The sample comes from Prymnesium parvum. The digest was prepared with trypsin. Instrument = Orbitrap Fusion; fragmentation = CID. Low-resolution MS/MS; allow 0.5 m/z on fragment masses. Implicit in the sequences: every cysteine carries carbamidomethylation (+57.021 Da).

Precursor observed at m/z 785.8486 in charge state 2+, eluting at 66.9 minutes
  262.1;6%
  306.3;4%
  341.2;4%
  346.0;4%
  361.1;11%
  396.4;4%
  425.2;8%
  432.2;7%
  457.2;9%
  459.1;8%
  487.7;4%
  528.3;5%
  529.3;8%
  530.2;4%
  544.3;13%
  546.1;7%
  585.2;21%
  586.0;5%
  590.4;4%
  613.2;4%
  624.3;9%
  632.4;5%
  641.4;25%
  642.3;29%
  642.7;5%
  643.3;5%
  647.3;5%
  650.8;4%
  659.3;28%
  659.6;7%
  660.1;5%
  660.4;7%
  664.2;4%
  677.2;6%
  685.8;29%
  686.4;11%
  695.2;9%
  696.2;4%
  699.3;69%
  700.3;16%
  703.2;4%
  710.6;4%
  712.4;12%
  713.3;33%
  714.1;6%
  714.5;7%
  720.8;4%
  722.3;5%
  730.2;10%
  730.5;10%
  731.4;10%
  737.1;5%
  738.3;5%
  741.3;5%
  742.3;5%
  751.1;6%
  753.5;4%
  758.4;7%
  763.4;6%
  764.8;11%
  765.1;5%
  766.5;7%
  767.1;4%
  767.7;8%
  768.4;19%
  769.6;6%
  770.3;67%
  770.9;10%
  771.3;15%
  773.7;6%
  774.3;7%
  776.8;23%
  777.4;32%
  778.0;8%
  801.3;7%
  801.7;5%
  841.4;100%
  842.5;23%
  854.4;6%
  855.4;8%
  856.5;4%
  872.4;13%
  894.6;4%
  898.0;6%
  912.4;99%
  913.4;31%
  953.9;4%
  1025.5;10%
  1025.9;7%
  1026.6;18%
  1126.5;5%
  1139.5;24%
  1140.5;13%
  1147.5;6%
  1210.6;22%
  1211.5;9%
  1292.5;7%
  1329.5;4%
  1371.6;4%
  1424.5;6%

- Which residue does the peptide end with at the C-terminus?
  Lysine, i.e. K.

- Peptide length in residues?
  Peptide length = 14 residues.

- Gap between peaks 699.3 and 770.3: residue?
  The observed gap, 71.0, agrees with the residue mass of alanine (A), 71.0.

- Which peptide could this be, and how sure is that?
  #1 SLCANLAAANCYDK	high, 99%

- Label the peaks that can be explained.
  y2: 262.1
y3: 425.2
y4: 585.2
y5: 699.3
y6: 770.3
y7: 841.4
y8: 912.4
y9: 1025.5
y10: 1139.5
y11: 1210.6
y12++: 685.8
b3: 361.1
b4: 432.2
b6: 659.3
b7: 730.5
b9: 872.4
b5-H2O: 528.3
b5-NH3: 529.3
b6-H2O: 641.4
b6-NH3: 642.3
b7-H2O: 712.4
b7-NH3: 713.3
b9-H2O: 854.4
b9-NH3: 855.4
b12-NH3: 1292.5
parent-H2O++: 776.8
y5 isotope: 700.3
y7 isotope: 842.5
b9-NH3 isotope: 856.5
y8 isotope: 913.4
y10 isotope: 1140.5
y11 isotope: 1211.5

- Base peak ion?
  It is y7 at m/z 841.4: the last 7 residues (AANCYDK), charge 1+.

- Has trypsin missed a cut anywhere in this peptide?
  Missed sites: 0.

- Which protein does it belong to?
  Adenosine kinase (AB1Y20_022807, A0AB34JEE0), residues 132 to 145.